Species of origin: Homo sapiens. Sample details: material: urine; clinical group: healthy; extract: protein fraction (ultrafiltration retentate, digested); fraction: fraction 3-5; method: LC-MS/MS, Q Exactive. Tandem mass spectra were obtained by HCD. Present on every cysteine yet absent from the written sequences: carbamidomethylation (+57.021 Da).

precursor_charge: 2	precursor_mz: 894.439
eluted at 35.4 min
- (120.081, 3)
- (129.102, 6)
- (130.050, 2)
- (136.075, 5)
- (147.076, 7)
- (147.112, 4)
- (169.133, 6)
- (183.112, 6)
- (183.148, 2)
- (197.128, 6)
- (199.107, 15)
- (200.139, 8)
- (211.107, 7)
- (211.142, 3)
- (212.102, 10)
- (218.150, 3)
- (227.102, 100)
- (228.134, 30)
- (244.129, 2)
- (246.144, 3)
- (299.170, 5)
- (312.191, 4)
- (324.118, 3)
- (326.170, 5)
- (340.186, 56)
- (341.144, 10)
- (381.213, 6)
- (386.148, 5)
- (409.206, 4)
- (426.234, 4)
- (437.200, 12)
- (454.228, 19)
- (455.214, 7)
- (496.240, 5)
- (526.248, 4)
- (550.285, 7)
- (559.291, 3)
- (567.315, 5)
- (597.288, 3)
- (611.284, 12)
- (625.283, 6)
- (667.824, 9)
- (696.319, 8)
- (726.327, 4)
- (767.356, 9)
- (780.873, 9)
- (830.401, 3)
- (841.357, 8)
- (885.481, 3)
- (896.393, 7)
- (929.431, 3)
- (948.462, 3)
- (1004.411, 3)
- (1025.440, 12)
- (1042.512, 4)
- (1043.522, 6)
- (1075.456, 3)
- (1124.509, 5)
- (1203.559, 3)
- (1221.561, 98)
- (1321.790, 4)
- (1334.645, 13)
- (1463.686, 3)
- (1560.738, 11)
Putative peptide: INPELPVEEAAEDYAK (prob. 99%)
Calculated mass: 1786.8625 Da
From protein: 6-phosphogluconolactonase (PGLS, O95336)
Protein positions: 113-128
Order not fixed by the main ion series: I1-N2
Explained peaks: 129.102 = y1-18 | 136.075 = immonium Y | 147.112 = y1 | 169.133 = internal PV-28 | 183.148 = internal LP-28 | 197.128 = internal PV | 199.107 = internal PE-28 | 200.139 = a2 | 211.107 = b2-17 | 211.142 = internal LP | 212.102 = internal NP | 218.150 = y2 | 227.102 = internal PE | 228.134 = b2 | 326.170 = internal PVE | 340.186 = internal PEL | 341.144 = internal NPE | 381.213 = y3 | 426.234 = a4 | 437.200 = b4-17 | 454.228 = b4 | 455.214 = internal PVEE | 496.240 = y4 | 526.248 = internal PVEEA | 550.285 = b5-17 | 567.315 = b5 | 597.288 = internal PVEEAA | 611.284 = y11(2+) | 625.283 = y5 | 667.824 = y12(2+) | 696.319 = y6 | 767.356 = y7 | 780.873 = y14(2+) | 896.393 = y8 | 1025.440 = y9 | 1124.509 = y10 | 1203.559 = y11-18 | 1221.561 = y11 | 1334.645 = y12 | 1463.686 = y13 | 1560.738 = y14